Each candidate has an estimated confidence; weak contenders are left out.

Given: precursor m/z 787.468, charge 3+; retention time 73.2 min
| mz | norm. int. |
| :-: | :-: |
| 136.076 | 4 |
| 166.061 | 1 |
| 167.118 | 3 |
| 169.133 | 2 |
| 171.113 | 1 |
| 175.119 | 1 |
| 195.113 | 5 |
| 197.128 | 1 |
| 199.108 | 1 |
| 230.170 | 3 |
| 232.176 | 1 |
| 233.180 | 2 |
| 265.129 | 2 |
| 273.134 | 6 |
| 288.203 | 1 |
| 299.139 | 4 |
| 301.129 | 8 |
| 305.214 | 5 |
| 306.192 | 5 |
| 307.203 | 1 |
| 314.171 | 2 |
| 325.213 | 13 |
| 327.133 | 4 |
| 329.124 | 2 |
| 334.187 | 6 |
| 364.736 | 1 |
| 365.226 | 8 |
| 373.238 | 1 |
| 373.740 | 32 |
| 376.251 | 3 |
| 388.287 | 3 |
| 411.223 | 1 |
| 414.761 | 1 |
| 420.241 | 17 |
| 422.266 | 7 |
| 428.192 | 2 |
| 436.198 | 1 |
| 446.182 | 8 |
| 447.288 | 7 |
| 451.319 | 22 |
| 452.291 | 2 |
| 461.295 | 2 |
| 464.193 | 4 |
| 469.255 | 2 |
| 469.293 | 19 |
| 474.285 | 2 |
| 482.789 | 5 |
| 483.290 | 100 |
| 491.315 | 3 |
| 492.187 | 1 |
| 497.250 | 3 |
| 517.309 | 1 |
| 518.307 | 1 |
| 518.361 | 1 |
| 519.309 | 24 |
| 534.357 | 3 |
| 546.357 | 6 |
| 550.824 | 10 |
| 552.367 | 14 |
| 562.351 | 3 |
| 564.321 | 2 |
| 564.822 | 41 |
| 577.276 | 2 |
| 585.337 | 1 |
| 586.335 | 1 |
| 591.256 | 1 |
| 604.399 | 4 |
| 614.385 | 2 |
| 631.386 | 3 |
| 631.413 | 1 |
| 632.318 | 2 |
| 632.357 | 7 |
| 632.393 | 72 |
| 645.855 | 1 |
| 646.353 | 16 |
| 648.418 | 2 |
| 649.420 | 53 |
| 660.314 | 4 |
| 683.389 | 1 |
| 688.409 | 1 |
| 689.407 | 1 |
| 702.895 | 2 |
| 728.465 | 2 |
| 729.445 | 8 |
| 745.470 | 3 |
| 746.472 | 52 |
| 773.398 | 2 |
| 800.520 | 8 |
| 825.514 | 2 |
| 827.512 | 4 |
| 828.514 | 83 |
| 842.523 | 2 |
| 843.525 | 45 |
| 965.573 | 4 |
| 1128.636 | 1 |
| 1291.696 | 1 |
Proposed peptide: (tmtpro)-DVIPVHYYLIPPPTK(tmtpro) (confidence 0.99)
Mods: a TMTpro tag on the N-terminus and a TMTpro tag on K15
Elemental formula: C102[13C]14H180N20[15N]4O27
Calculated mass: 2359.3801 Da
Intensity explained: 84%
Protein: Tripeptidyl-peptidase 2 (Tpp2, Q64560)
Position in protein: 985-999
Protein's organism: Rattus norvegicus
Explained peaks: {"136.076": "Imm-Y", "167.118": "int. PP-CO", "169.133": "int. PV-CO", "171.113": "int. PT-CO", "195.113": "int. PP", "197.128": "int. PV", "199.108": "int. PT", "273.134": "int. HY-CO", "299.139": "int. YY-CO", "301.129": "int. HY", "305.214": "intact tag", "325.213": "y3 2+", "327.133": "int. YY", "334.187": "int. PVH", "364.736": "y4-H2O 2+", "365.226": "y4-NH3 2+", "373.740": "y4 2+", "420.241": "b1", "422.266": "y5 2+", "451.319": "y1", "464.193": "int. HYY", "474.285": "b6-H2O 2+", "483.290": "b6 2+", "491.315": "a2", "497.250": "int. PVHY", "519.309": "b2", "534.357": "y2-H2O", "552.367": "y2", "564.822": "b7 2+", "577.276": "int. HYYL", "604.399": "a3", "614.385": "b3-H2O", "631.413": "y3-H2O", "632.393": "b3", "646.353": "b8 2+", "649.420": "y3", "660.314": "int. PVHYY", "689.407": "y9-H2O 2+", "702.895": "b9 2+", "728.465": "y4-H2O", "729.445": "b4", "746.472": "y4", "773.398": "int. PVHYYL", "800.520": "a5", "825.514": "y5-H2O", "828.514": "b5", "843.525": "y5", "965.573": "b6", "1128.636": "b7", "1291.696": "b8"}

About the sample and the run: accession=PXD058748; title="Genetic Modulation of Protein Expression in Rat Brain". This one is from Rattus norvegicus. Recorded for this sample: material: whole brain. Enzyme: trypsin. The peptide ions were fragmented by HCD; the mass spectrometer was Orbitrap Fusion.